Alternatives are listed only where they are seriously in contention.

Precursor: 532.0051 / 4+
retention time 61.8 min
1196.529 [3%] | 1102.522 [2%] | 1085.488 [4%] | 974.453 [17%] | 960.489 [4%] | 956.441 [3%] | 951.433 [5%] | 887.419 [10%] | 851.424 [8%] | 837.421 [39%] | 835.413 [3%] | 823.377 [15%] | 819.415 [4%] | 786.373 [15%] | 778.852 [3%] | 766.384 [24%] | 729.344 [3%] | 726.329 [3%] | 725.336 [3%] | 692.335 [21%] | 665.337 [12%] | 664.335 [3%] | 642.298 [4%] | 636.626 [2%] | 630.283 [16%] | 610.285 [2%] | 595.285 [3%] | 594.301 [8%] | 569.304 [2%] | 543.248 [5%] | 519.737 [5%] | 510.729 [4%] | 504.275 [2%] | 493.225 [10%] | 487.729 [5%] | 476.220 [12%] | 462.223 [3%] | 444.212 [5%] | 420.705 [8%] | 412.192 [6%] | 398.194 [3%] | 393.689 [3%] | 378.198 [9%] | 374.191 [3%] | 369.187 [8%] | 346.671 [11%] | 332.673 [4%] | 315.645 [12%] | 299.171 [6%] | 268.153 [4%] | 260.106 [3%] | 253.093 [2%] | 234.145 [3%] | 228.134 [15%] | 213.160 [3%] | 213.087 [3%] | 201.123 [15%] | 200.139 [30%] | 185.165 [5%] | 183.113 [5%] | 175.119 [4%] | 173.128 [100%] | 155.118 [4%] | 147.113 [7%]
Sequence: SLPDRPPEMQSTGVHDGSSK [99%]
Error: +0.3 ppm
Intensity explained: 51%
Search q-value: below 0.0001
Neutral mass: 2123.991 Da
What each peak is: 173.128 = a2 | 692.335 = PDRPPE internal | 974.453 = y10 | 630.283 = y6 | 201.123 = b2 | 786.373 = y8 | 315.645 = y6^2+ | 887.419 = y9 | 493.225 = y5 | 378.198 = y4 | 369.187 = PDR internal | 147.113 = y1 | 487.729 = y10^2+ | 543.248 = y11-NH3^2+ | 183.113 = b2-H2O | 444.212 = y9^2+ | 1085.488 = y11-NH3 | 642.298 = y18^3+ | 234.145 = y2 | 393.689 = y8^2+ | 778.852 = y15^2+ | 956.441 = y10-H2O | 260.106 = MQ internal | 213.087 = PD internal | 253.093 = HD internal | 569.304 = b5

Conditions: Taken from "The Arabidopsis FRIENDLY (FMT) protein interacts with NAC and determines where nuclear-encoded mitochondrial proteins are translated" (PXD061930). Sample from Arabidopsis thaliana. The study asks which proteins are near the Arabidopsis FRIENDLY (FMT) protein during translation, using TurboID proximity labelling. Seedlings expressing Turbo-FMT or the Turbo-YFP control were labelled with biotin, with or without prior cycloheximide to block translation. Biotinylated proteins were purified and identified by LC-MS/MS. The sample: material: seedlings; time: 8 days growth, 6 h biotin labelling; medium: liquid medium; extract: streptavidin-purified biotinylated proteins, on-bead trypsin digest. Proteolysis was carried out with trypsin. For these measurements the instrument was Q Exactive Plus.